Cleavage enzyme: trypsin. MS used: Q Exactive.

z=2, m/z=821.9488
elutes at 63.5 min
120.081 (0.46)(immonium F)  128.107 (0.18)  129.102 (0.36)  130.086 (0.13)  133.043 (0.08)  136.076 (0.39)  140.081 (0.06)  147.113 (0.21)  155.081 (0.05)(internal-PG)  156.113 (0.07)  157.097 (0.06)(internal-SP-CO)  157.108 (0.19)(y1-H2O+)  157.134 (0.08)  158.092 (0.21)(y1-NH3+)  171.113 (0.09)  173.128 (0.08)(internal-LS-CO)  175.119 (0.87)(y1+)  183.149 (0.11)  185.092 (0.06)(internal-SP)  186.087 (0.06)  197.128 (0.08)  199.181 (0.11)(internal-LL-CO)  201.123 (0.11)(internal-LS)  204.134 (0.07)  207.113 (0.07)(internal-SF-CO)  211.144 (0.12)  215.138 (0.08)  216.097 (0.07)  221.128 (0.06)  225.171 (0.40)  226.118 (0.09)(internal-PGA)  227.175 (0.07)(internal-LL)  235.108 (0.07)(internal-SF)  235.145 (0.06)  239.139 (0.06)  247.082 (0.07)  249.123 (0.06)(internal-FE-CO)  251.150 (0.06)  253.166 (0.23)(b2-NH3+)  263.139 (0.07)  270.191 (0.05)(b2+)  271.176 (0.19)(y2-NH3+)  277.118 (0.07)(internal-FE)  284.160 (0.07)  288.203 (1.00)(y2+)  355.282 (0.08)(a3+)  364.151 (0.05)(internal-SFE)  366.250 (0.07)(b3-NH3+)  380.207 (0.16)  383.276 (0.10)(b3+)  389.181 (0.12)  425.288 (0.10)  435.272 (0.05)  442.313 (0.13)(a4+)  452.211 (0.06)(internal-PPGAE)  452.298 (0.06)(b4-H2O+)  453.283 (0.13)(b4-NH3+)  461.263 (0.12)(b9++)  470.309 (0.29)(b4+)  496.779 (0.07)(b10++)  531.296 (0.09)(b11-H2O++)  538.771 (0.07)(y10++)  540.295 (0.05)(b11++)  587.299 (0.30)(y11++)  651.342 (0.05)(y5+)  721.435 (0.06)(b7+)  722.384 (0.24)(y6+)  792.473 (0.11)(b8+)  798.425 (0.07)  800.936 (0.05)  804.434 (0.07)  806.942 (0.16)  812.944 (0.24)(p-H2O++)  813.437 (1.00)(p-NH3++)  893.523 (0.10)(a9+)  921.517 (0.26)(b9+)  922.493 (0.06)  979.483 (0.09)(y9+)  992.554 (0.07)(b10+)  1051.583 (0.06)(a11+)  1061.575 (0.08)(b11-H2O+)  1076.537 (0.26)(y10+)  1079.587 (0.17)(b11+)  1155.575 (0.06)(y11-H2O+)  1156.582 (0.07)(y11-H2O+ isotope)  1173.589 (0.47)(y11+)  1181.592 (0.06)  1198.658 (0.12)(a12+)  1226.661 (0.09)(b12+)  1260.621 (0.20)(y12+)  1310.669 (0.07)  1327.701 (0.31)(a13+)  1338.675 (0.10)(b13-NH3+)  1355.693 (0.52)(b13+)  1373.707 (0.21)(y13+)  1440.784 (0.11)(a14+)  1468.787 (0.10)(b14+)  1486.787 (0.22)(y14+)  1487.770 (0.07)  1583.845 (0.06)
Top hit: RLLSPPGAEASFELR (confidence 0.99)
Theoretical neutral mass: 1641.8839 Da
Backbone bonds with an ion: 14 of 14
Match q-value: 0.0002